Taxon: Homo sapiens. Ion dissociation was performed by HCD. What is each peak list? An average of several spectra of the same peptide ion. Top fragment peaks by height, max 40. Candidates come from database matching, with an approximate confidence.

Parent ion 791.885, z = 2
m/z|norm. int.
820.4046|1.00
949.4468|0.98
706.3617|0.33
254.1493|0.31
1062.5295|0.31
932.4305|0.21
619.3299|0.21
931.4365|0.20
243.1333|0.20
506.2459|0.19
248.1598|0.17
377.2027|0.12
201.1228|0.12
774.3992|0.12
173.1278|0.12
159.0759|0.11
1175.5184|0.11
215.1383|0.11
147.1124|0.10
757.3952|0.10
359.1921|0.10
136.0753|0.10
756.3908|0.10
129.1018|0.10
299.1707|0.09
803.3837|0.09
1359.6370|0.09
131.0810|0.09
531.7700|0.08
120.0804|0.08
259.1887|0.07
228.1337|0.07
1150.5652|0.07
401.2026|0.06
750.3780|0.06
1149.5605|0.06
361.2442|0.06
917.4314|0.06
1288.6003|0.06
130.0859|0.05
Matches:
1. SM(ox)KASLENSLEETK 99%
PTMs: oxidation on M2 | Formula: C64H111N17O27S | Monoisotopic mass: 1581.7556 Da | Intensity explained: 79%
What each peak is:
129.1018,y1-H2O
130.0859,y1-NH3
131.0810,int AS-CO
147.1124,y1
159.0759,int AS
173.1278,int SL-CO
201.1228,int SL
215.1383,int LE-CO
243.1333,int LE
248.1598,y2
299.1707,b3-CH4SO
359.1921,y3-H2O
377.2027,y3
401.2026,int ASLE
506.2459,y4
531.7700,y9²⁺
619.3299,y5
706.3617,y6
803.3837,y7-NH3
820.4046,y7
931.4365,y8-H2O
932.4305,y8-H2O 13C
949.4468,y8
1062.5295,y9
1149.5605,y10
1150.5652,y10 13C